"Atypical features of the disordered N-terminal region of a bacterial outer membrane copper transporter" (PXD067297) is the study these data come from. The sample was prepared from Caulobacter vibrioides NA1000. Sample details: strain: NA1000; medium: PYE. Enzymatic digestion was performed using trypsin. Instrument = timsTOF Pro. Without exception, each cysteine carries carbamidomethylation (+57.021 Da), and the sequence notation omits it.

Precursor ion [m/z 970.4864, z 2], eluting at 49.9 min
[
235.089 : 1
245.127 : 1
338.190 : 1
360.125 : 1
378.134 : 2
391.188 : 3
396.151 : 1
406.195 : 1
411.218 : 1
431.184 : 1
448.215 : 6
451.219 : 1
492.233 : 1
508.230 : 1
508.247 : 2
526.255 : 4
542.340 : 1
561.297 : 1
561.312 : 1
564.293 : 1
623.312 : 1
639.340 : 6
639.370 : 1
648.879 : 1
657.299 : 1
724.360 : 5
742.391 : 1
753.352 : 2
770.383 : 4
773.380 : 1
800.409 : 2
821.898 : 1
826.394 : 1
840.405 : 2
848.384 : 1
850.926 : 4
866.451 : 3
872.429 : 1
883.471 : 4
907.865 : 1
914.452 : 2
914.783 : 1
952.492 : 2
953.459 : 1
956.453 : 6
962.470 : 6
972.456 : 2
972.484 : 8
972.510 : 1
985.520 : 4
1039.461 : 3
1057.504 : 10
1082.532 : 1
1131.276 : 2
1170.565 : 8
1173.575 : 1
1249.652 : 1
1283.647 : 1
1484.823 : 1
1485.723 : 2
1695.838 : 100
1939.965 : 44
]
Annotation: {"y3 +SER": 391.188, "y4 +G": 448.215, "y5 +L": 561.297, "y6 +Y": 724.360, "y8 +MT": 956.453, "y9 +T": 1057.504, "y10 +I": 1170.565, "y11 +L": 1283.647, "y16": 1695.838, "b7": 657.299, "b8 +L": 770.383, "b9 +I": 883.471, "y4-NH3": 431.184, "b8-NH3": 753.352, "b9-NH3": 866.451, "a8": 742.391, "parent": 1939.965}
ID: LMPNGGSLITMTYLGSER, about even, 50%; alternatively IMPNGGSLITMTYLGSER, about even, 50%
Leucine and isoleucine cannot be told apart here.
Precursor neutral mass: 1938.958 Da